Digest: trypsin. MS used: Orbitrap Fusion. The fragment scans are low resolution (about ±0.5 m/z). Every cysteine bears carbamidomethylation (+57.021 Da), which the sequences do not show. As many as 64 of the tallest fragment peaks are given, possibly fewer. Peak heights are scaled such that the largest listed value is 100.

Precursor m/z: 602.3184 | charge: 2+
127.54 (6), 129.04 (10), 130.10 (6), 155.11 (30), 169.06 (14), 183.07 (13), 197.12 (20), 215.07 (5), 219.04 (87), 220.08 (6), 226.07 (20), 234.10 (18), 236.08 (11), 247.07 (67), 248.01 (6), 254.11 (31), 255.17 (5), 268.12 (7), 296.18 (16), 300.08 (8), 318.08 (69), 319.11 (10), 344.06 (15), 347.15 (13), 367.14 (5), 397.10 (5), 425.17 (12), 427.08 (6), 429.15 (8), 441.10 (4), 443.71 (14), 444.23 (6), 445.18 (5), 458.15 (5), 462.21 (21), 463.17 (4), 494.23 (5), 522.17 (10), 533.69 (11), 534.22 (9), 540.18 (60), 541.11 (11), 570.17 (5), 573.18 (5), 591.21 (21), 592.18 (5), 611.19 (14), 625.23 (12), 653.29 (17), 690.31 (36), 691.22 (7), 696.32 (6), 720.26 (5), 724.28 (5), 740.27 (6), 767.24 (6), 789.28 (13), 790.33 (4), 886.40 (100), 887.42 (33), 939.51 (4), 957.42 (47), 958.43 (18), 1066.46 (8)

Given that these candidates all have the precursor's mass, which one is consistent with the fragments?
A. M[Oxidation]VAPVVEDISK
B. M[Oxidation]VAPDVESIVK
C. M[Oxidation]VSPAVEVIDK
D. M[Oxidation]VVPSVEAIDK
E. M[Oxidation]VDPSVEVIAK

M[Oxidation]VAPVVEDISK, listed as A. b and y ions matched to peaks: 12 for A, 7 for B, 2 for C, 3 for D and 2 for E.

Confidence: 99%
Labelled peaks:
- 129.04: y1-H2O
- 219.04: a2
- 234.10: y2
- 247.07: b2
- 296.18: y5++
- 300.08: b3-H2O
- 318.08: b3
- 347.15: y3
- 397.10: b4-H2O
- 443.71: y8++
- 462.21: y4
- 463.17: y4 M+1
- 573.18: y5-H2O
- 591.21: y5
- 592.18: y5 M+1
- 690.31: y6
- 691.22: y6 M+1
- 724.28: b7-H2O
- 789.28: y7
- 790.33: y7 M+1
- 886.40: y8
- 887.42: y8 M+1
- 939.51: y9-H2O
- 957.42: y9
- 958.43: y9 M+1